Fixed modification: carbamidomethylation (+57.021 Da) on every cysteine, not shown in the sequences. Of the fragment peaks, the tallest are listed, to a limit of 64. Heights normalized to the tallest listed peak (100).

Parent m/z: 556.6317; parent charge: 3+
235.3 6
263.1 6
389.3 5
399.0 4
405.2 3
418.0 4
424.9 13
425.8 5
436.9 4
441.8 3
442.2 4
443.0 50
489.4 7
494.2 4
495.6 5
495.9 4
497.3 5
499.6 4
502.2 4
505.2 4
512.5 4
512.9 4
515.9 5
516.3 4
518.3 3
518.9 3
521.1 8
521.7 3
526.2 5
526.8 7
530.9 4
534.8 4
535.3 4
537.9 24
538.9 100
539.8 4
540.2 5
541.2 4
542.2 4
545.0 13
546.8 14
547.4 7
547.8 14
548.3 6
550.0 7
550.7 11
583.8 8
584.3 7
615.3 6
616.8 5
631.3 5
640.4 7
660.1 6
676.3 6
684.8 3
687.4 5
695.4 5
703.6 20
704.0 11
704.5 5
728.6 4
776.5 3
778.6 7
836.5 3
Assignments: y3 (389.3), y12^2+ (703.6), b2 (263.1), parent-H2O^3+ (550.7)
Best candidate: VYSKAEPNYNLTIR (very likely, 90%)
PTMs: none; Explained intensity: 8%; Cleavages seen: 2 of 13; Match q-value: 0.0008; Neutral mass: 1666.873 Da; Order not shown by the fragments: V1-Y2, S3-L11, T12-R14

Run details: Sample organism: Arabidopsis thaliana. Recorded for this sample: strain: Col-0; material: seedlings; time: 12 days growth; extract: Strep-Tactin affinity purification of TST-AGO1 complexes. The proteins had been digested by trypsin. Fragmentation: CID; instrument: Orbitrap Fusion. Fragment masses are of low resolution, good to about 0.5 m/z.